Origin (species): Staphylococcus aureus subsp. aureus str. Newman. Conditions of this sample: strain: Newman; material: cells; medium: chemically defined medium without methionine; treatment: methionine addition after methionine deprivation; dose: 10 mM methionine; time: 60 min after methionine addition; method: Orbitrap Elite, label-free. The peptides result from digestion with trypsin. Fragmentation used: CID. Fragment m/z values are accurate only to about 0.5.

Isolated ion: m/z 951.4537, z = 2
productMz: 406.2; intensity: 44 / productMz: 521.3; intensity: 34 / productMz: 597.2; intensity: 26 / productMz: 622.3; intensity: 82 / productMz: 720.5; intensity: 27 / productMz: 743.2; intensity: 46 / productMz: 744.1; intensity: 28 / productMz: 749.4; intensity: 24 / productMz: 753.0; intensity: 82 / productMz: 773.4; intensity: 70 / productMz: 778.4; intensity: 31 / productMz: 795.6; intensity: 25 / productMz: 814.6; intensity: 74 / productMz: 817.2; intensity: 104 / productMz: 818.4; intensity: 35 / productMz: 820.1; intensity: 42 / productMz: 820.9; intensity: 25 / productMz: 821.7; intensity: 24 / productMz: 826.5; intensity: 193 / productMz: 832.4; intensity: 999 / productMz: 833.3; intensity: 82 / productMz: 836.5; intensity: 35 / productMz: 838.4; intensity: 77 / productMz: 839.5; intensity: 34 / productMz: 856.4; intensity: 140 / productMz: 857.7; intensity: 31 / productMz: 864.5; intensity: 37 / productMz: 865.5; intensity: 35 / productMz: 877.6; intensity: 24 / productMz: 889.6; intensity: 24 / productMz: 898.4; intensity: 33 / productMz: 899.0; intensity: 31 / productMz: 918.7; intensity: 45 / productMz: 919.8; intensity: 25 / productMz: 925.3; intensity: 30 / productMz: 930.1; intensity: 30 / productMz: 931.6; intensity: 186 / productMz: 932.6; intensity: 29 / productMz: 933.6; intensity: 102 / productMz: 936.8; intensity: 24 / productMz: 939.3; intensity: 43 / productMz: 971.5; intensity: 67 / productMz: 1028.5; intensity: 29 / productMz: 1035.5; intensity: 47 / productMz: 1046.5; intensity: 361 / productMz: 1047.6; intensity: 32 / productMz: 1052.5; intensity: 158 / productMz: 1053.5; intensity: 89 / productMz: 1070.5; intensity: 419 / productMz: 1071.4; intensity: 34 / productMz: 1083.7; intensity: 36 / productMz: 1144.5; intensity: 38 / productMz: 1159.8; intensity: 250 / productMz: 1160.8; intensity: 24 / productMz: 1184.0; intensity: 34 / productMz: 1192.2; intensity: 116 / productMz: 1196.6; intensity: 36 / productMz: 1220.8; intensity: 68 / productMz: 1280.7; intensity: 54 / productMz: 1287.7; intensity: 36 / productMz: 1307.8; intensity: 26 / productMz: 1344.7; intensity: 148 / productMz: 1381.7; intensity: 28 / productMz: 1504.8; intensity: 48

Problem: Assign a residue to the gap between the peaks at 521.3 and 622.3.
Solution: The distance between the peaks is 101.0, which fits the residue mass of threonine (T), 101.0.

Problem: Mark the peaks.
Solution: 406.2 y4; 521.3 y5; 597.2 b5-H2O; 622.3 y6; 743.2 b6; 744.1 b6 iso1; 753.0 y14(2+); 826.5 y15(2+); 832.4 y8; 833.3 y8 iso1; 838.4 b7-H2O; 856.4 b7; 931.6 y9; 932.6 y9 iso1; 971.5 b8; 1028.5 y10-H2O; 1046.5 y10; 1047.6 y10 iso1; 1052.5 b9-H2O; 1070.5 b9; 1071.4 b9 iso1; 1159.8 y11; 1160.8 y11 iso1; 1280.7 b11; 1287.7 y12; 1344.7 y13; 1381.7 b12; 1504.8 y14

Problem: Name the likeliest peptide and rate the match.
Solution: SYFC[Carbamidomethyl]GQLDVPLTDTGTK
Probability correct: 99%

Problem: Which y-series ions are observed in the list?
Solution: y4, y5, y6, y8, y9, y10, y11, y12, y13, y14 and y15.

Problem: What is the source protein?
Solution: phosphoglycerate mutase (2,3-diphosphoglycerate-dependent) (NWMN_0367, A0A0H3K6X8), residues 22 to 38.

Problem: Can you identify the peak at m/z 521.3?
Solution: Peak at m/z 521.3, assigned y5: the last 5 residues (DTGTK), charge 1+.

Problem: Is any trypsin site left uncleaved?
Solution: Missed cleavages: none.